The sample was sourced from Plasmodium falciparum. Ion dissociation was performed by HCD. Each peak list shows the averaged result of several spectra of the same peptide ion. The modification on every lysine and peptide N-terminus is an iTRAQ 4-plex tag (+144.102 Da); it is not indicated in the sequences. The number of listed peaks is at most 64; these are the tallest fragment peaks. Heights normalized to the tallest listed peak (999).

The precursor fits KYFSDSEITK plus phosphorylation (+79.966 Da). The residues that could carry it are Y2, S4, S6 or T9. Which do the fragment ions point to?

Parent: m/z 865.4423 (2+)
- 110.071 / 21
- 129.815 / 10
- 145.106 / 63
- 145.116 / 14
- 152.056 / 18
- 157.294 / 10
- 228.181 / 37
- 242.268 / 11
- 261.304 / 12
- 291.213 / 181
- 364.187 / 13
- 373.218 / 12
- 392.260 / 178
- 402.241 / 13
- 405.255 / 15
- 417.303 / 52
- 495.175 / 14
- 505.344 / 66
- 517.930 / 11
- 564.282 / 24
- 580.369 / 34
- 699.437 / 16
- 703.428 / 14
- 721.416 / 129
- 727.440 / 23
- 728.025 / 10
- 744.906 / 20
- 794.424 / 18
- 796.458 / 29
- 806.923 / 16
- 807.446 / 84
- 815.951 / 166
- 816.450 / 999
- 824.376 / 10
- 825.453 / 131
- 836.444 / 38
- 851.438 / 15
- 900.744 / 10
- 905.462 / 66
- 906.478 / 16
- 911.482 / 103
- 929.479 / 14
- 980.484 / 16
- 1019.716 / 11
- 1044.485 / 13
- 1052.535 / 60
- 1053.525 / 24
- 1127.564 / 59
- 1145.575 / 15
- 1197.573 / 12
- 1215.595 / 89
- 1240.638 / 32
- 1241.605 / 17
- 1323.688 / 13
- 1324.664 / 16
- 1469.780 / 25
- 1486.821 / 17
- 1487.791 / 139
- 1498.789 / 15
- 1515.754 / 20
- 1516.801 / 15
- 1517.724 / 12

It sits on S4: KYFS[+79.9663]DSEITK. S4 fits b2 at 580.369 and b3 at 727.440; the alternative, Y2, fails to. Compatible with y5 at 721.416 and y6 at 836.444: S4. Not compatible: S6. The modification must be on S4, not on T9, to fit y2 at 392.260, y3 at 505.344 and y5 at 721.416.

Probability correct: 99%
Fragment ions:
mz,ion
291.21,y1
392.26,y2
505.34,y3
721.42,y5
836.44,y6
417.30,b1
580.37,b2
727.44,b3
905.46,y7-98
1052.54,y8-98
1215.60,y9-98
796.46,b4-98
911.48,b5-98
1127.56,b7-98
564.28,b7-98^2+
1240.64,b8-98
699.44,a3
816.45,precursor-98^2+
145.11,tag ion
906.48,y7-98 isotope
1053.53,y8-98 isotope